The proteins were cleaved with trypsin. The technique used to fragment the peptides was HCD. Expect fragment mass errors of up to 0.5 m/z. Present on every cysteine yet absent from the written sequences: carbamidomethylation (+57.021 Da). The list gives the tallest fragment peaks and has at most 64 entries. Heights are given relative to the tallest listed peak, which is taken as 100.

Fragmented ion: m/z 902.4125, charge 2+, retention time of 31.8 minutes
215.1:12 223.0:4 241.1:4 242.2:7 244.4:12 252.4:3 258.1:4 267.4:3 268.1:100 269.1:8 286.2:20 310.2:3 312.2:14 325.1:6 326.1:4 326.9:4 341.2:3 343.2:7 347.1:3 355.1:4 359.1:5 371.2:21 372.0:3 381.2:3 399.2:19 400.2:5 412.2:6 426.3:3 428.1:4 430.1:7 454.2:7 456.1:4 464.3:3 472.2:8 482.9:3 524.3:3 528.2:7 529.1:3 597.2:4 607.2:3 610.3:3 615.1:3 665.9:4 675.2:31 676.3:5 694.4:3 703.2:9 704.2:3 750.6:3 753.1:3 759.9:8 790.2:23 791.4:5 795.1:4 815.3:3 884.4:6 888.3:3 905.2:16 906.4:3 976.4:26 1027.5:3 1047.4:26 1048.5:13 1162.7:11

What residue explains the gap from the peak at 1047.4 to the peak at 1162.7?
Subtraction gives 115.3, which matches the residue mass of aspartate (D) (115.0).

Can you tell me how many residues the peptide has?
Length: 17 residues.

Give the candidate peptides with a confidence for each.
LTAIGEGDAADDFESHR, secure

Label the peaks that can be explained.
312.2 -> y2 | 528.2 -> y4 | 675.2 -> y5 | 790.2 -> y6 | 905.2 -> y7 | 976.4 -> y8 | 1047.4 -> y9 | 524.3 -> y9²⁺ | 1162.7 -> y10 | 610.3 -> y11²⁺ | 703.2 -> y13²⁺ | 759.9 -> y14²⁺ | 215.1 -> b2 | 286.2 -> b3 | 888.3 -> y7-NH3 | 268.1 -> b3-H2O | 258.1 -> a3 | 371.2 -> a4 | 399.2 -> y3 or b4 | 529.1 -> y4 13C | 676.3 -> y5 13C | 791.4 -> y6 13C | 1048.5 -> y9 13C

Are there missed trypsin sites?
No missed sites.

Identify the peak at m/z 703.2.
The peak at m/z 703.2 comes from y13²⁺, that is, the last 13 residues (GEGDAADDFESHR), charge 2+.

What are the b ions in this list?
b2 and b3.

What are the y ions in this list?
y2, y4, y5, y6, y7, y8, y9, y10, y11, y13 and y14.